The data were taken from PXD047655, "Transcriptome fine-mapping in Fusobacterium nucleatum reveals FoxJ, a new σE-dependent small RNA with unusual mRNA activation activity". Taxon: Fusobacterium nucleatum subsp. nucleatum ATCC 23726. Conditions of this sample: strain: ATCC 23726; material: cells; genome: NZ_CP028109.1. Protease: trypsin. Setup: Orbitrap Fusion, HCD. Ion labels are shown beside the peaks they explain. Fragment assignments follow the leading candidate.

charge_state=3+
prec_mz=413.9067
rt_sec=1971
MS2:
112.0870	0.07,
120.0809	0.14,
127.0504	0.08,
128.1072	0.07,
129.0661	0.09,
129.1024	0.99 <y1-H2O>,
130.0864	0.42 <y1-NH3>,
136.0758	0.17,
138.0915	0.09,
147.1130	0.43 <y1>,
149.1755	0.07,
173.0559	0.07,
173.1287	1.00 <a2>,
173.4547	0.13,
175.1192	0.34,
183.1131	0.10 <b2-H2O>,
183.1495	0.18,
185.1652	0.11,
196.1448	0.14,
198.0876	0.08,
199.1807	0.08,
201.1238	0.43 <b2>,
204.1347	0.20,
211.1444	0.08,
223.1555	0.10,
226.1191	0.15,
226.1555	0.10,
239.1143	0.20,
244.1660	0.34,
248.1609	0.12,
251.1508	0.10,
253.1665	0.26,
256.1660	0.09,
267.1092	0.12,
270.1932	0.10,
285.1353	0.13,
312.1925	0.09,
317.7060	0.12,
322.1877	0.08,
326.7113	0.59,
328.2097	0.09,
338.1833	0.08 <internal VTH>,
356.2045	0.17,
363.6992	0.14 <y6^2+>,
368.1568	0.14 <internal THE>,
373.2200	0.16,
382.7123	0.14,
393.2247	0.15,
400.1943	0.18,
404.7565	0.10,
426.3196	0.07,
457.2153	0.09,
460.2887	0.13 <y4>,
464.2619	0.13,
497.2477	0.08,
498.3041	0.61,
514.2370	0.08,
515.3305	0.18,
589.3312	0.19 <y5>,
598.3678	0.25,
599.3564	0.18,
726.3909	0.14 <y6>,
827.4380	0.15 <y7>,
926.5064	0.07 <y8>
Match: ISIVTHEANKK (firm, 99%)
Modified residues: none
Elemental formula: C54H94N16O17
Precursor mass error: -0.0 ppm
Protein match: Methyltransferase domain protein (HMPREF0397_0624, D5RBN9)